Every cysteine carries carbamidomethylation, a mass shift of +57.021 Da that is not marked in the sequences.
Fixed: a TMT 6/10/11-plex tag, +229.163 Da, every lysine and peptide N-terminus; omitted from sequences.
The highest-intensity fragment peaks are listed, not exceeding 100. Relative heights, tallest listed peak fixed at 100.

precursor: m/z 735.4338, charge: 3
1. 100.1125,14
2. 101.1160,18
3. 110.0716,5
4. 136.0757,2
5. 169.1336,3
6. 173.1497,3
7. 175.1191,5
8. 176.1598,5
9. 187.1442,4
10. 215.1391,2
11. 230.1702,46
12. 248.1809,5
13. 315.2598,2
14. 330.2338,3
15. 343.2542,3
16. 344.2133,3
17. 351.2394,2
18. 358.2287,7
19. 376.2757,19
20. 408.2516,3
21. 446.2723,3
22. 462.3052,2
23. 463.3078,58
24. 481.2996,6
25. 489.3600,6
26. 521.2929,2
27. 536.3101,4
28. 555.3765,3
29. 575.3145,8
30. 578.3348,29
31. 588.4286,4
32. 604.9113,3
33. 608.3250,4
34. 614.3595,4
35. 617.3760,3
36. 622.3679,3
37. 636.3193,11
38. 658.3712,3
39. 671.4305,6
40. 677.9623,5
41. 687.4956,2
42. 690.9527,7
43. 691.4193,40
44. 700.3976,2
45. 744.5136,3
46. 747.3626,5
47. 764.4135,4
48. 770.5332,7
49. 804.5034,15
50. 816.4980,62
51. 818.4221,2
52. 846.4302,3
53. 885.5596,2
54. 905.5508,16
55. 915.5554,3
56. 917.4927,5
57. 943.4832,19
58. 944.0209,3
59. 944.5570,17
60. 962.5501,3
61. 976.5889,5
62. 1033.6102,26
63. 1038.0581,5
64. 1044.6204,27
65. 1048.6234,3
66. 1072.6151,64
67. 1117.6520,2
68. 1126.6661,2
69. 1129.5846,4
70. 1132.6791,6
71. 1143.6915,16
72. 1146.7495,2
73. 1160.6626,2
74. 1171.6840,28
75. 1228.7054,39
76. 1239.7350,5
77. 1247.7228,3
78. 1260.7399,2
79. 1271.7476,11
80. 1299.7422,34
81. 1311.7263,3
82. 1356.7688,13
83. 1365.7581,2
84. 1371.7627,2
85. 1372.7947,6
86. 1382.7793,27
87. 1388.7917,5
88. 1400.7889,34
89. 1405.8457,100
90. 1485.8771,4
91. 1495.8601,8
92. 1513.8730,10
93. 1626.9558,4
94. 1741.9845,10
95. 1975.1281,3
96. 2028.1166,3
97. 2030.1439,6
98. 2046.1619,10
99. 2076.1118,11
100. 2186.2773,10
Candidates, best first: {"NKDQQVGATILDSK": "near certain"}
Calculated monoisotopic mass: 2203.2781 Da | Error: +0.7 ppm | Intensity explained: 62% | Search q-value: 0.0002
Identified fragments: y1 = 376.2757; y2 = 463.3078; y3 = 578.3348; y4 = 691.4193; y5 = 804.5034; y6 = 905.5508; y7 = 976.5889; y8 = 1033.6102; y9 = 1132.6791; y10 = 1260.7399; y11 = 1388.7917; b1 = 344.2133; b2²⁺ = 351.2394; b3 = 816.4980; b4 = 944.5570; b5 = 1072.6151; b6 = 1171.6840; b7 = 1228.7054; b8 = 1299.7422; b9 = 1400.7889; b10 = 1513.8730; b11 = 1626.9558; b12 = 1741.9845; y11-NH3 = 1371.7627; b9-H2O = 1382.7793; b10-H2O = 1495.8601; a5 = 1044.6204; a6 = 1143.6915; a8 = 1271.7476; a9 = 1372.7947; a10 = 1485.8771; internal-TI-CO = 187.1442; internal-TI = 215.1391; cleaved tag = 230.1702

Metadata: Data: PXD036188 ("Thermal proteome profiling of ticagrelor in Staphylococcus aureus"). Species sampled: Staphylococcus aureus. Experimental condition: tmt mix: ticagrelor doses and temperatures (2D thermal proteome profiling). The digestion used trypsin. Instrument used: Q Exactive.